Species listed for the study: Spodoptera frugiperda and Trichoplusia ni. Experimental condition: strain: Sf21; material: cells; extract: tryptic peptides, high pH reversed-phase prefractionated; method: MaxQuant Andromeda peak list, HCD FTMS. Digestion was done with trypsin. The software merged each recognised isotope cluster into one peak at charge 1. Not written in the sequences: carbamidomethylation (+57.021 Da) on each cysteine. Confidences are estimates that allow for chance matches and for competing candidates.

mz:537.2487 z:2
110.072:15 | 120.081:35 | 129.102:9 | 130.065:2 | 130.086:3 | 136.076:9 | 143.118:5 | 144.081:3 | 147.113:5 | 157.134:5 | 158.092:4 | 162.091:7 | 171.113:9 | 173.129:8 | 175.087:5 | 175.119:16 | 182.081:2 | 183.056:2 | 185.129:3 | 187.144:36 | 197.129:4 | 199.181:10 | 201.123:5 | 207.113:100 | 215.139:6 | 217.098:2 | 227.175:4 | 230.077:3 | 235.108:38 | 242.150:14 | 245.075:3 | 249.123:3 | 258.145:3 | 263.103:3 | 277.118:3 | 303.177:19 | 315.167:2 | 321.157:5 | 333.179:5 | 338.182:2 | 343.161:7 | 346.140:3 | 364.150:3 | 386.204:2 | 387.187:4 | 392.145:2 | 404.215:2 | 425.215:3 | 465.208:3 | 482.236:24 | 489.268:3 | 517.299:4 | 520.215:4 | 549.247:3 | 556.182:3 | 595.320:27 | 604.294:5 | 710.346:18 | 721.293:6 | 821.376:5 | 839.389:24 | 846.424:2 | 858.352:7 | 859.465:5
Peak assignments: 175.119 y1, 338.182 y2, 425.215 y3, 482.236 y4, 595.320 y5, 710.346 y6, 839.389 y7, 235.108 b2, 364.150 b3, 158.092 y1-NH3, 321.157 y2-NH3, 465.208 y4-NH3, 821.376 y7-H2O, 217.098 b2-H2O, 346.140 b3-H2O, 207.113 a2, 143.118 int IG-CO, 171.113 int IG, 245.075 int ED, 249.123 int FE-CO, 258.145 int IGS, 277.118 int FE, 392.145 int FED, 120.081 F immonium, 136.076 Y immonium
Proposed peptide: SFEDIGSYR
Confidence: almost certain, 99%
Runners-up: none
PTMs: none; Monoisotopic mass: 1072.4825 Da; Intensity explained: 60%; Bonds covered: 7 of 8; Order not shown by the fragments: S1-F2